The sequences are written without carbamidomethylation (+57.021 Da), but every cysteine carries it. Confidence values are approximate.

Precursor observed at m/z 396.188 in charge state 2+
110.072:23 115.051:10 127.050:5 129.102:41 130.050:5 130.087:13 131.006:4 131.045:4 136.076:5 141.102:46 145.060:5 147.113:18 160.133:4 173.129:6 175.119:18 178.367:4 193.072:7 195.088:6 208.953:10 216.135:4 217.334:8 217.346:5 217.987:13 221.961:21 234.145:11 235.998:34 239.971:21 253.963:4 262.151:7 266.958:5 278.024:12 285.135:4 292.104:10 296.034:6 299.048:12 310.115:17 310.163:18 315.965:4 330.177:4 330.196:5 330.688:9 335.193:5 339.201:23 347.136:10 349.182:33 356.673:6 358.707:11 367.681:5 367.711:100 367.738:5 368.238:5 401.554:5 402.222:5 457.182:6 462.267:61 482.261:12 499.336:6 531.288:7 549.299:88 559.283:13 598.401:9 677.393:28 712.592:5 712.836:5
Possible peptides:
- GDHFTSK (prob. 0.99)
Modified residues: none; Elemental formula: C34H50N10O12; Calculated mass: 790.3610 Da; Observed mass: 790.361 Da; Order not shown by the fragments: none
Fragment annotation:
110.072 → immonium H
129.102 → y1-18
130.087 → y1-17
145.060 → a2
147.113 → y1
216.135 → y2-18
234.145 → y2
292.104 → b3-18
310.115 → b3
310.163 → y5^2
335.193 → y3
367.681 → y6^2
457.182 → b4
482.261 → y4

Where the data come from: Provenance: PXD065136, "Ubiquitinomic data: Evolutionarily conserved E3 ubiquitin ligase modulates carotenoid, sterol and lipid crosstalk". Sample: Phaffia rhodozyma. Recorded for this sample: strain: CBS 6938; material: cells; time: 12 h culture; extract: K-ε-GG ubiquitin remnant peptide enrichment. For digestion, trypsin was used. Instrument: Q Exactive HF-X (fragmentation by HCD).